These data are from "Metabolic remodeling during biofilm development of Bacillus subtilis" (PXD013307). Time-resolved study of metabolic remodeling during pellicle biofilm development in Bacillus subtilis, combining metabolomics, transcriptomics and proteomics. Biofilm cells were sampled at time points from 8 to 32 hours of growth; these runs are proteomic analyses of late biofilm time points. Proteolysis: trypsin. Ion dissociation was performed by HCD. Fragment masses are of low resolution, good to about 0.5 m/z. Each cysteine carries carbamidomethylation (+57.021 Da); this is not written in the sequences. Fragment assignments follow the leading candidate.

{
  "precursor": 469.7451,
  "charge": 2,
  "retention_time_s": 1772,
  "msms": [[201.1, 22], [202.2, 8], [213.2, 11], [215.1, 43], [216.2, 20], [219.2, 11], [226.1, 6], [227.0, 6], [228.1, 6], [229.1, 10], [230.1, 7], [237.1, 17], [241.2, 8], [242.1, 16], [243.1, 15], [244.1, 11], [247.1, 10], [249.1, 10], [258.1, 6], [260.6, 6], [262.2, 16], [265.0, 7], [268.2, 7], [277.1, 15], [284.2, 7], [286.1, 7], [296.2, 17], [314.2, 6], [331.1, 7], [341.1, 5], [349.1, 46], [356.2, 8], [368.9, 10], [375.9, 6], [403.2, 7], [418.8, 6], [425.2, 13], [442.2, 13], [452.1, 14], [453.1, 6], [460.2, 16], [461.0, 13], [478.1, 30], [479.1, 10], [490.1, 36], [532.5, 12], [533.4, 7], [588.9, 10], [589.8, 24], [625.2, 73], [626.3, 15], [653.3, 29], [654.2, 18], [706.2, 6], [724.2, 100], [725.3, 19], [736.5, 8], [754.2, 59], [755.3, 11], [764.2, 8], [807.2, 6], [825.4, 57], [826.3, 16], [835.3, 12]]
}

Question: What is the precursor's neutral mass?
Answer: 937.476 Da, found by subtracting 1.00728 from the m/z and multiplying the difference by 2.

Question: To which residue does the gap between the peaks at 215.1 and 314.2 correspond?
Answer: Gap 99.1: valine (V), residue mass 99.1.

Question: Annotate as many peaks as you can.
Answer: b2 215.1, y2 262.2, a3 286.1, b3-H2O 296.2, b3 314.2, y3-H2O 331.1, y3 349.1, y4-H2O 460.2, y4 478.1, y4 iso1 479.1, y5 625.2, y5 iso1 626.3, y6-H2O 706.2, y6 724.2, y6 iso1 725.3, y7 825.4, y7 iso1 826.3

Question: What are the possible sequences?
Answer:
1) LTVFESDK | 0.99

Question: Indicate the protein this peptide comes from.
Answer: Homoserine kinase (thrB, P04948), residues 36 to 43.

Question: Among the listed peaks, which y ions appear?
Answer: y2, y3, y4, y5, y6 and y7.

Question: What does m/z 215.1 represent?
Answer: m/z 215.1 corresponds to b2, i.e. the first 2 residues (LT), charge 1+.